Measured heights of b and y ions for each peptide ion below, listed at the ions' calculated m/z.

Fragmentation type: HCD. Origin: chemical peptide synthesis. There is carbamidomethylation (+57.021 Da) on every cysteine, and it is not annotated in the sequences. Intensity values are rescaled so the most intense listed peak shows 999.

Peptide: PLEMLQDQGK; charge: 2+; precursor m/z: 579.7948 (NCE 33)
#1 mz = 948.445 int = 999 annotation = y8+
#2 mz = 211.144 int = 605 annotation = b2+
#3 mz = 819.403 int = 427 annotation = y7+
#4 mz = 1061.530 int = 408 annotation = y9+
#5 mz = 340.187 int = 379 annotation = b3+
#6 mz = 688.362 int = 302 annotation = y6+
#7 mz = 332.193 int = 252 annotation = y3+
#8 mz = 204.134 int = 235 annotation = y2+
#9 mz = 447.220 int = 197 annotation = y4+
#10 mz = 575.278 int = 195 annotation = y5+
#11 mz = 147.113 int = 178 annotation = y1+
#12 mz = 471.227 int = 97 annotation = b4+
#13 mz = 584.311 int = 85 annotation = b5+
#14 mz = 827.397 int = 58 annotation = b7+

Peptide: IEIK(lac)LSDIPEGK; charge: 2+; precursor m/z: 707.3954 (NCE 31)
#1 mz = 430.230 int = 999 annotation = y4+
#2 mz = 243.134 int = 525 annotation = b2+
#3 mz = 204.134 int = 480 annotation = y2+
#4 mz = 745.373 int = 418 annotation = y7+
#5 mz = 858.457 int = 400 annotation = y8+
#6 mz = 543.314 int = 278 annotation = y5+
#7 mz = 1058.573 int = 234 annotation = y9+
#8 mz = 147.113 int = 216 annotation = y1+
#9 mz = 356.218 int = 210 annotation = b3+
#10 mz = 1171.657 int = 119 annotation = y10+
#11 mz = 586.332 int = 102 annotation = y10++
#12 mz = 333.177 int = 100 annotation = y3+
#13 mz = 529.790 int = 84 annotation = y9++
#14 mz = 556.334 int = 79 annotation = b4+
#15 mz = 658.341 int = 66 annotation = y6+
#16 mz = 1300.699 int = 30 annotation = y11+
#17 mz = 984.561 int = 17 annotation = b8+

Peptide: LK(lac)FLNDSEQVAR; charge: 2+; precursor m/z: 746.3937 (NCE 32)
#1 mz = 1178.580 int = 999 annotation = y10+
#2 mz = 314.207 int = 741 annotation = b2+
#3 mz = 1031.512 int = 452 annotation = y9+
#4 mz = 918.428 int = 443 annotation = y8+
#5 mz = 461.276 int = 313 annotation = b3+
#6 mz = 689.358 int = 224 annotation = y6+
#7 mz = 804.385 int = 177 annotation = y7+
#8 mz = 246.156 int = 131 annotation = y2+
#9 mz = 175.119 int = 102 annotation = y1+
#10 mz = 473.283 int = 85 annotation = y4+
#11 mz = 345.224 int = 67 annotation = y3+
#12 mz = 689.852 int = 52 annotation = y11++
#13 mz = 602.326 int = 50 annotation = y5+
#14 mz = 574.360 int = 29 annotation = b4+
#15 mz = 1378.696 int = 27 annotation = y11+
#16 mz = 803.430 int = 27 annotation = b6+
#17 mz = 345.182 int = 10 annotation = y6++
#18 mz = 1147.563 int = 4 annotation = b9+
#19 mz = 1019.504 int = 2 annotation = b8+

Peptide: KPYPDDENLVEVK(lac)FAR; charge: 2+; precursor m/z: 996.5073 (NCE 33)
#1 mz = 1603.796 int = 999 annotation = y13+
#2 mz = 389.218 int = 524 annotation = b3+
#3 mz = 821.452 int = 277 annotation = y6+
#4 mz = 1276.690 int = 272 annotation = y10+
#5 mz = 920.520 int = 250 annotation = y7+
#6 mz = 175.119 int = 232 annotation = y1+
#7 mz = 1391.717 int = 226 annotation = y11+
#8 mz = 226.155 int = 225 annotation = b2+
#9 mz = 1147.647 int = 180 annotation = y9+
#10 mz = 1766.859 int = 178 annotation = y14+
#11 mz = 1033.604 int = 166 annotation = y8+
#12 mz = 692.409 int = 151 annotation = y5+
#13 mz = 802.402 int = 146 annotation = y13++
#14 mz = 593.341 int = 107 annotation = y4+
#15 mz = 932.460 int = 101 annotation = y15++
#16 mz = 1506.743 int = 100 annotation = y12+
#17 mz = 393.224 int = 93 annotation = y3+
#18 mz = 716.325 int = 92 annotation = b6+
#19 mz = 883.933 int = 63 annotation = y14++
#20 mz = 1863.912 int = 53 annotation = y15+
#21 mz = 1072.495 int = 53 annotation = b9+
#22 mz = 246.156 int = 34 annotation = y2+

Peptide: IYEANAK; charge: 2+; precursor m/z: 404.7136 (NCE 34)
#1 mz = 532.273 int = 999 annotation = y5+
#2 mz = 695.336 int = 826 annotation = y6+
#3 mz = 403.230 int = 261 annotation = y4+
#4 mz = 147.113 int = 113 annotation = y1+
#5 mz = 277.155 int = 44 annotation = b2+
#6 mz = 218.150 int = 17 annotation = y2+

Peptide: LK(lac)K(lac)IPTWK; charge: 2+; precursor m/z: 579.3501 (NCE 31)
#1 mz = 531.293 int = 999 annotation = y4+
#2 mz = 844.493 int = 692 annotation = y6+
#3 mz = 514.324 int = 568 annotation = b3+
#4 mz = 314.207 int = 558 annotation = b2+
#5 mz = 147.113 int = 477 annotation = y1+
#6 mz = 644.377 int = 297 annotation = y5+
#7 mz = 333.192 int = 265 annotation = y2+
#8 mz = 522.808 int = 227 annotation = y7++
#9 mz = 627.408 int = 132 annotation = b4+
#10 mz = 1044.609 int = 61 annotation = y7+
#11 mz = 506.297 int = 46 annotation = b7++
#12 mz = 434.240 int = 36 annotation = y3+
#13 mz = 266.150 int = 20 annotation = y4++
#14 mz = 724.460 int = 13 annotation = b5+
#15 mz = 422.750 int = 12 annotation = y6++
#16 mz = 825.508 int = 7 annotation = b6+

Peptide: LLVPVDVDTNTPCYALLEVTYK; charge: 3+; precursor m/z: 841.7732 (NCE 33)
#1 mz = 1099.538 int = 999 annotation = y19++
#2 mz = 227.175 int = 435 annotation = b2+
#3 mz = 411.224 int = 238 annotation = y3+
#4 mz = 1356.687 int = 232 annotation = y11+
#5 mz = 147.113 int = 178 annotation = y1+
#6 mz = 936.540 int = 120 annotation = y8+
#7 mz = 865.503 int = 116 annotation = y7+
#8 mz = 678.847 int = 104 annotation = y11++
#9 mz = 639.335 int = 84 annotation = y5+
#10 mz = 752.419 int = 78 annotation = y6+
#11 mz = 310.176 int = 73 annotation = y2+
#12 mz = 510.292 int = 65 annotation = y4+
#13 mz = 1259.634 int = 54 annotation = y10+
#14 mz = 326.244 int = 44 annotation = b3+
#15 mz = 786.392 int = 42 annotation = y13++

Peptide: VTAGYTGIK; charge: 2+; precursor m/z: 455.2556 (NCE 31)
#1 mz = 709.388 int = 999 annotation = y7+
#2 mz = 810.436 int = 501 annotation = y8+
#3 mz = 201.123 int = 428 annotation = b2+
#4 mz = 638.351 int = 350 annotation = y6+
#5 mz = 147.113 int = 176 annotation = y1+
#6 mz = 418.266 int = 123 annotation = y4+
#7 mz = 581.329 int = 91 annotation = y5+
#8 mz = 317.218 int = 78 annotation = y3+
#9 mz = 405.721 int = 46 annotation = y8++
#10 mz = 492.245 int = 28 annotation = b5+
#11 mz = 650.314 int = 27 annotation = b7+
#12 mz = 355.198 int = 22 annotation = y7++
#13 mz = 272.160 int = 21 annotation = b3+
#14 mz = 763.398 int = 19 annotation = b8+
#15 mz = 260.197 int = 19 annotation = y2+
#16 mz = 593.293 int = 14 annotation = b6+
#17 mz = 329.182 int = 14 annotation = b4+

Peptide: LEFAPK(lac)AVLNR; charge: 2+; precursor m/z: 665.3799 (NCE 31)
#1 mz = 869.520 int = 999 annotation = y7+
#2 mz = 435.264 int = 759 annotation = y7++
#3 mz = 243.134 int = 662 annotation = b2+
#4 mz = 175.119 int = 305 annotation = y1+
#5 mz = 390.202 int = 251 annotation = b3+
#6 mz = 940.557 int = 237 annotation = y8+
#7 mz = 1087.626 int = 184 annotation = y9+
#8 mz = 572.352 int = 149 annotation = y5+
#9 mz = 402.246 int = 138 annotation = y3+
#10 mz = 470.782 int = 106 annotation = y8++
#11 mz = 501.314 int = 62 annotation = y4+
#12 mz = 289.162 int = 26 annotation = y2+
#13 mz = 461.239 int = 20 annotation = b4+
#14 mz = 558.292 int = 15 annotation = b5+
#15 mz = 1216.668 int = 13 annotation = y10+
#16 mz = 386.737 int = 11 annotation = y6++
#17 mz = 928.514 int = 3 annotation = b8+

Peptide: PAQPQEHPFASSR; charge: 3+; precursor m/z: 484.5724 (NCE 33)
#1 mz = 664.341 int = 999 annotation = y6+
#2 mz = 578.281 int = 552 annotation = y10++
#3 mz = 1155.554 int = 215 annotation = y10+
#4 mz = 297.156 int = 205 annotation = b3+
#5 mz = 801.400 int = 202 annotation = y7+
#6 mz = 567.289 int = 200 annotation = y5+
#7 mz = 930.443 int = 190 annotation = y8+
#8 mz = 420.220 int = 188 annotation = y4+
#9 mz = 169.097 int = 185 annotation = b2+
#10 mz = 332.674 int = 163 annotation = y6++
#11 mz = 175.119 int = 97 annotation = y1+
#12 mz = 349.183 int = 66 annotation = y3+
#13 mz = 1058.501 int = 63 annotation = y9+
#14 mz = 401.204 int = 54 annotation = y7++
#15 mz = 651.310 int = 40 annotation = b6+
#16 mz = 788.369 int = 25 annotation = b7+
#17 mz = 677.829 int = 24 annotation = y12++
#18 mz = 529.754 int = 24 annotation = y9++
#19 mz = 262.151 int = 19 annotation = y2+
#20 mz = 465.725 int = 19 annotation = y8++
#21 mz = 394.688 int = 18 annotation = b7++

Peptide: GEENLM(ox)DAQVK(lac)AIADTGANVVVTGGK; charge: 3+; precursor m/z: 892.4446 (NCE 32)
#1 mz = 362.203 int = 999 annotation = y4+
#2 mz = 1188.622 int = 795 annotation = y13+
#3 mz = 901.510 int = 679 annotation = y10+
#4 mz = 461.272 int = 663 annotation = y5+
#5 mz = 261.156 int = 584 annotation = y3+
#6 mz = 1117.585 int = 575 annotation = y12+
#7 mz = 560.340 int = 573 annotation = y6+
#8 mz = 187.071 int = 389 annotation = b2+
#9 mz = 1103.467 int = 360 annotation = b10+
#10 mz = 1004.399 int = 323 annotation = b9+
#11 mz = 543.241 int = 321 annotation = b5+
#12 mz = 773.452 int = 320 annotation = y8+
#13 mz = 1372.743 int = 273 annotation = y15+
#14 mz = 1002.558 int = 256 annotation = y11+
#15 mz = 652.295 int = 247 annotation = b11++
#16 mz = 147.113 int = 230 annotation = y1+
#17 mz = 744.356 int = 227 annotation = b13++
#18 mz = 1301.706 int = 217 annotation = y14+
#19 mz = 690.276 int = 215 annotation = b6+
#20 mz = 876.340 int = 189 annotation = b8+
#21 mz = 1374.621 int = 159 annotation = b12+
#22 mz = 204.134 int = 147 annotation = y2+
#23 mz = 430.157 int = 142 annotation = b4+
#24 mz = 844.489 int = 135 annotation = y9+
#25 mz = 659.409 int = 125 annotation = y7+
#26 mz = 316.114 int = 109 annotation = b3+
#27 mz = 687.814 int = 97 annotation = b12++
#28 mz = 900.497 int = 87 annotation = y18++
#29 mz = 1487.705 int = 70 annotation = b13+
#30 mz = 837.388 int = 66 annotation = b15++
#31 mz = 1236.600 int = 60 annotation = b24++
#32 mz = 786.933 int = 56 annotation = y16++
#33 mz = 805.303 int = 54 annotation = b7+
#34 mz = 1157.565 int = 52 annotation = b22++
#35 mz = 594.815 int = 43 annotation = y13++
#36 mz = 501.783 int = 16 annotation = y11++
#37 mz = 131.081 int = 14 annotation = y3++
#38 mz = 651.357 int = 8 annotation = y14++

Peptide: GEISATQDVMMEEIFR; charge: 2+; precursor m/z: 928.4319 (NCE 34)
#1 mz = 175.119 int = 999 annotation = y1+
#2 mz = 955.438 int = 321 annotation = y7+
#3 mz = 1398.639 int = 297 annotation = y11+
#4 mz = 1054.506 int = 253 annotation = y8+
#5 mz = 1169.533 int = 252 annotation = y9+
#6 mz = 1297.592 int = 181 annotation = y10+
#7 mz = 824.397 int = 153 annotation = y6+
#8 mz = 1556.708 int = 153 annotation = y13+
#9 mz = 187.071 int = 123 annotation = b2+
#10 mz = 1469.676 int = 121 annotation = y12+
#11 mz = 693.357 int = 105 annotation = y5+
#12 mz = 564.314 int = 90 annotation = y4+
#13 mz = 435.271 int = 68 annotation = y3+
#14 mz = 322.187 int = 62 annotation = y2+
#15 mz = 1681.745 int = 61 annotation = b15+
#16 mz = 300.155 int = 59 annotation = b3+
#17 mz = 387.187 int = 29 annotation = b4+
#18 mz = 802.358 int = 12 annotation = b8+